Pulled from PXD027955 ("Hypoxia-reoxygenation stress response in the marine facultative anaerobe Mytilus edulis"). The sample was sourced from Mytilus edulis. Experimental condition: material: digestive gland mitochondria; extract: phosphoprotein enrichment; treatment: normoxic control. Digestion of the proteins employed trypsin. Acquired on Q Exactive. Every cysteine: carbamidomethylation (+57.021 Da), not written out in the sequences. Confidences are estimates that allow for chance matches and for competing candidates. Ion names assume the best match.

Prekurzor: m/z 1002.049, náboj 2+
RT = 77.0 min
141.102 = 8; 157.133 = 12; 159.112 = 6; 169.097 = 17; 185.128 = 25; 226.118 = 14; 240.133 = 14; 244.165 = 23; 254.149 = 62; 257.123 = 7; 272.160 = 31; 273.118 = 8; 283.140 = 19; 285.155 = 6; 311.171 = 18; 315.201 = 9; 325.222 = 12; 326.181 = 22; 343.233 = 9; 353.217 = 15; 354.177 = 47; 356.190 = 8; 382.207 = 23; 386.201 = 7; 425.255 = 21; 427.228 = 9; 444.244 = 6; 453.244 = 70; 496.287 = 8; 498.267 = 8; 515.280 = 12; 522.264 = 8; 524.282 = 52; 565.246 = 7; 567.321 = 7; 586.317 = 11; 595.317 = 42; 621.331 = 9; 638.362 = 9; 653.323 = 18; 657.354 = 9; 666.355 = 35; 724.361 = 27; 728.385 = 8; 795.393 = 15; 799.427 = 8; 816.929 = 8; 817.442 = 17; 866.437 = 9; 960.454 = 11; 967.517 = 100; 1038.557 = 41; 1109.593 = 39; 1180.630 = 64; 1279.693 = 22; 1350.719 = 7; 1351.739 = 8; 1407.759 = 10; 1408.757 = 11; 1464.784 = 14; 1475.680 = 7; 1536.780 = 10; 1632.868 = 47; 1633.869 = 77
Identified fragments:
- 244.165: y_2
- 315.201: y_3
- 444.244: y_4
- 515.280: y_5
- 586.317: y_6
- 657.354: y_7
- 728.385: y_8
- 799.427: y_9
- 967.517: y_11
- 1038.557: y_12
- 1109.593: y_13
- 1180.630: y_14
- 1279.693: y_15
- 1350.719: y_16
- 1407.759: y_17
- 1464.784: y_18
- 1632.868: y_20
- 816.929: y_20++
- 185.128: b_2
- 272.160: b_3
- 254.149: b_3-H2O
- 353.217: b_4-H2O
- 157.133: a_2
- 141.102: internal PA-CO
- 169.097: internal PA
- 226.118: internal PAG
- 240.133: internal AAP
- 257.123: internal AGGA
- 283.140: internal PAGG
- 285.155: internal GGAV
- 311.171: internal AAAP
- 354.177: internal PAGGA
- 382.207: internal PAAAA
- 453.244: internal PAGGAV
- 1408.757: y_17 isotope
- 1633.869: y_20 isotope
Match: LASVPAGGAVAAAPAAAAAAEAPK
Reliability: 0.99
Modified residues: none
Chemical formula: C88H147N25O28
Bonds covered: 19 of 23
Protein: Large ribosomal subunit protein P2 (MEDL_43141, A0A8S3T991)
Location: 419-442
Organism: Mytilus edulis
Observed mass: 2002.083 Da
Residues the ladder does not order: L1-A2, P5-A6, P14-A15, P23-K24